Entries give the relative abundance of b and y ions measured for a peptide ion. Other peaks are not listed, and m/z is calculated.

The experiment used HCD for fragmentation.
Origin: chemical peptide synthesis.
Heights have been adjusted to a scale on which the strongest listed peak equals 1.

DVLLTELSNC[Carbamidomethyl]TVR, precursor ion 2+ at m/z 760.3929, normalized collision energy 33
175.119  0.10 y1
215.103  0.73 b2
274.187  0.04 y2
328.187  0.63 b3
375.235  0.04 y3
441.271  0.09 b4
535.266  0.07 y4
540.261  0.07 y9^2+
542.318  0.04 b5
649.309  0.16 y5
653.345  0.05 y11^2+
671.361  0.03 b6
736.341  0.54 y6
849.425  0.47 y7
978.467  0.43 y8
1079.515  1.00 y9
1192.599  0.33 y10
1305.683  0.07 y11

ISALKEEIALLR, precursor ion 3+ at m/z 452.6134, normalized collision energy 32
175.119  0.18 y1
201.123  0.11 b2
272.160  0.06 b3
288.203  0.12 y2
385.245  0.01 b4
401.287  0.17 y3
472.324  0.46 y4
486.298  0.45 y8^2+
542.840  0.17 y9^2+
578.358  0.13 y10^2+
585.408  0.24 y5
621.874  0.61 y11^2+
642.382  0.02 b6
714.451  0.44 y6
771.425  0.10 b7
843.493  1.00 y7
884.509  0.01 b8
955.546  0.02 b9
971.588  0.35 y8
1084.672  0.06 y9

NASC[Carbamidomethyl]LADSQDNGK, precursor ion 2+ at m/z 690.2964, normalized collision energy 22
147.113  0.12 y1
186.087  0.47 b2
273.119  0.11 b3
318.177  0.13 y3
433.150  0.19 b4
546.234  0.18 b5
597.756  0.59 y11^2+
633.275  0.16 y12^2+
763.322  0.59 y7
834.359  1.00 y8
947.443  0.54 y9
1107.474  0.52 y10
1194.505  0.59 y11